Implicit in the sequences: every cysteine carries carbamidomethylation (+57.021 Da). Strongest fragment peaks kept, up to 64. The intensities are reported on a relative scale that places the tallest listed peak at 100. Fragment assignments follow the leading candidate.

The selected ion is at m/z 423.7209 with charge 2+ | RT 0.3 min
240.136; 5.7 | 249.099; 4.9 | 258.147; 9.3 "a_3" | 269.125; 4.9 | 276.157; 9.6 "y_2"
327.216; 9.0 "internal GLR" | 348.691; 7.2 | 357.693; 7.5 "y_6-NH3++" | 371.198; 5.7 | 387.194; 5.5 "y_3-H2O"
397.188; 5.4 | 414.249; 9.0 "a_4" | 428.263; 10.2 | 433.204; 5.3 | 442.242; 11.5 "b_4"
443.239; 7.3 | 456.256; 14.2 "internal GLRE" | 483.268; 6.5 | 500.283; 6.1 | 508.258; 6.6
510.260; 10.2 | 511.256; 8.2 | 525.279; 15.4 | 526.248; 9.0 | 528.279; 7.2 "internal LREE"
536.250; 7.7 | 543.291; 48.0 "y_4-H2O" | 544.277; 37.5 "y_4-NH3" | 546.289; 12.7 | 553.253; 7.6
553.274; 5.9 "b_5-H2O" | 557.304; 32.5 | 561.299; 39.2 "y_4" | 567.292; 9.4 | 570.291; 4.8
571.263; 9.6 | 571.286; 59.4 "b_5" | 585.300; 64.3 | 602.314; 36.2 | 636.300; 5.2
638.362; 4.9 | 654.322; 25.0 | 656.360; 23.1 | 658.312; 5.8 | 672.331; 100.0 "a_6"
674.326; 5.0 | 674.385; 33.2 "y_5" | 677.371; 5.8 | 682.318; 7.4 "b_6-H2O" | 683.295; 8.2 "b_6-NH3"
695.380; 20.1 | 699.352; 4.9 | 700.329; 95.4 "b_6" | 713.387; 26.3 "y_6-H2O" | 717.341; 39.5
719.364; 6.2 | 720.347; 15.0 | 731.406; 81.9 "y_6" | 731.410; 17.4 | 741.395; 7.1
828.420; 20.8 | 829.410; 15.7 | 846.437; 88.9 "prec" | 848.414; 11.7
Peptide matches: {"DGLREEK": "high"}
Modified residues: none | Mass error: +3.5 ppm | Backbone bonds with an ion: 6 of 6 | Order not shown by the fragments: none

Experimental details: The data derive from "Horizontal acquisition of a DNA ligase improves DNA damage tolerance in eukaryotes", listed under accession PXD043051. Sample from Adineta vaga. Conditions of this sample: material: whole animal soluble protein extract. The sample was digested using trypsin. The peptides were measured on timsTOF Pro.